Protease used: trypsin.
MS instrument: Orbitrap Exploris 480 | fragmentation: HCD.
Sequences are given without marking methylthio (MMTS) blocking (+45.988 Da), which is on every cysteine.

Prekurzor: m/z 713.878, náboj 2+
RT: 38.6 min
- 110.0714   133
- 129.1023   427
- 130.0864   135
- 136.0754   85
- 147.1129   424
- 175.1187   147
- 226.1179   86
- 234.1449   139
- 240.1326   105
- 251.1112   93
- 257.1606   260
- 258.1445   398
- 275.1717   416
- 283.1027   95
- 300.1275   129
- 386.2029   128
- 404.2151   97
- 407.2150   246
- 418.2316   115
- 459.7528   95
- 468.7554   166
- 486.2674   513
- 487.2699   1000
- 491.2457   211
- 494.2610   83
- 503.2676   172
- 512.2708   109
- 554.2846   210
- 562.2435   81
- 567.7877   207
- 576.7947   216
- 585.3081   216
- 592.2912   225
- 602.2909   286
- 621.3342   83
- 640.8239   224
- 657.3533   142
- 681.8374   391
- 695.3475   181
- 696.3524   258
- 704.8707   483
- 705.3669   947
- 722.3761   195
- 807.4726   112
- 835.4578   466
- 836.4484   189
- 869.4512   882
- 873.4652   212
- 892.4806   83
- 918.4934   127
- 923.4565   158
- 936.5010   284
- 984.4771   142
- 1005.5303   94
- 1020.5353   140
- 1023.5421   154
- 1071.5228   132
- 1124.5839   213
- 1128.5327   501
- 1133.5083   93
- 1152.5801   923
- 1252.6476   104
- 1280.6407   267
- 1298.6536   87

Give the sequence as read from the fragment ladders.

The precursor appears at m/z 713.878 with charge 2+; its neutral mass is 1425.741 Da.

y fragments, read from the C-terminus, starting with one water and one proton (19.018):
y1 147.1129: +128.0951 = K
y2 275.1717: +128.0588 = Q
y3 404.2151: +129.0434 = E
y4 491.2457: +87.0306 = S
y5 592.2912: +101.0455 = T
y(n) 873.4652: +281.1740 = residues left unassigned
y(n) 1020.5353: +147.0701 = F
Last y -> MH+ (whole peptide): 406.21 = residues left unassigned

Beginning at a proton (1.007), read the b ions from the N-terminus:
b2 251.1112: +250.1039 = a gap, perhaps S + Y
b3 407.2150: +156.1038 = R
b4 554.2846: +147.0696 = F
b6 722.3761: +168.0915 = a gap, perhaps A + P
b7 835.4578: +113.0817 = L/I
b8 936.5010: +101.0432 = T
b9 1023.5421: +87.0411 = S
b10 1152.5801: +129.0380 = E
b11 1280.6407: +128.0606 = Q
Beyond the last b ion, up to the whole peptide (MH+, less water): 128.10 = K

What the steps support is [250.1039 Da]RF[168.0915 Da]LTSEQK; they leave the rest open. L is written for L/I.

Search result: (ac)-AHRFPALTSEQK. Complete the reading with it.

(ac)-AH accounts for the 250.1039 gap (calc. 250.107).
PA accounts for the 168.0915 gap (calc. 168.090).
The whole peptide comes to 1425.736 Da, against 1425.741 measured.

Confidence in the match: 0.99
Fragment assignments: 110.0714 [Imm-H], 129.1023 [y1-18], 130.0864 [y1-17], 147.1129 [y1], 251.1112 [b2], 257.1606 [y2-18], 258.1445 [y2-17], 275.1717 [y2], 386.2029 [y3-18], 404.2151 [y3], 407.2150 [b3], 418.2316 [b7^2], 459.7528 [b8-18^2], 468.7554 [b8^2], 491.2457 [y4], 503.2676 [b9-18^2], 512.2708 [b9^2], 554.2846 [b4], 567.7877 [b10-18^2], 576.7947 [b10^2], 592.2912 [y5], 640.8239 [b11^2], 657.3533 [y11^2], 704.8707 [prec-18^2], 722.3761 [b6], 835.4578 [b7], 873.4652 [y8], 918.4934 [b8-18], 936.5010 [b8], 1005.5303 [b9-18], 1020.5353 [y9], 1023.5421 [b9], 1124.5839 [a10], 1152.5801 [b10], 1252.6476 [a11], 1280.6407 [b11]